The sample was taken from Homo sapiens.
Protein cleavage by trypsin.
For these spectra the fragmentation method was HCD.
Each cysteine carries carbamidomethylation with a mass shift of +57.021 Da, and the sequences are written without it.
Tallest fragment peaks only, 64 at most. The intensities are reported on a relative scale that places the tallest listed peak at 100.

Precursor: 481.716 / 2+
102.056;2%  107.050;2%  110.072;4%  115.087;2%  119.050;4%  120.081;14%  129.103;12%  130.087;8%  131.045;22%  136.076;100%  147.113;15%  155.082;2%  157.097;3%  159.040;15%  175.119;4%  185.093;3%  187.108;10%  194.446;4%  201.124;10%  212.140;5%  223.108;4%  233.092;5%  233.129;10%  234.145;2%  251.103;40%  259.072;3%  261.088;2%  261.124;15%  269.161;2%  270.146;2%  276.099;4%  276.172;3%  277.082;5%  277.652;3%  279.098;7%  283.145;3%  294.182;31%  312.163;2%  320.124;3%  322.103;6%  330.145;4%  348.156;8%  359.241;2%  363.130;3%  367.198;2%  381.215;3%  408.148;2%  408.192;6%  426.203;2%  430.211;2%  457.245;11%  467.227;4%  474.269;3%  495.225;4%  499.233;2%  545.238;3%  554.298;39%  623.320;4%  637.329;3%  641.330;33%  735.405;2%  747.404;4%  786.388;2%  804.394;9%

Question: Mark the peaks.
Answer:
imm. F: 120.081
y1-H2O: 129.103
y1-NH3: 130.087
a1: 131.045
imm. Y: 136.076
y1: 147.113
int(SP-CO): 157.097
b1: 159.040
int(SP): 185.093
int(YS-CO): 223.108
int(YS-H2O): 233.092
int(PY-CO): 233.129
int(YS): 251.103
int(PY): 261.124
y2-H2O: 276.172
y4++: 277.652
y2: 294.182
y5-H2O++: 312.163
b2: 322.103
int(YSP-H2O): 330.145
int(YSP): 348.156
int(PYF): 408.192
y3: 457.245
int(SPYF): 495.225
y4: 554.298
y5-H2O: 623.320
y5: 641.330
y6-H2O: 786.388
y6: 804.394

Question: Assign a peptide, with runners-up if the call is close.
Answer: (+43.01)-DYSPYFK (99%)

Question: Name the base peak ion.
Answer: Peak at m/z 136.076, assigned imm. Y: the immonium ion of tyrosine.

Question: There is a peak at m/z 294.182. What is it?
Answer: m/z: 294.182 | Ion: y2 | Description: the last 2 residues (FK), charge 1+

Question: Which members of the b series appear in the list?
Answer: b1 and b2.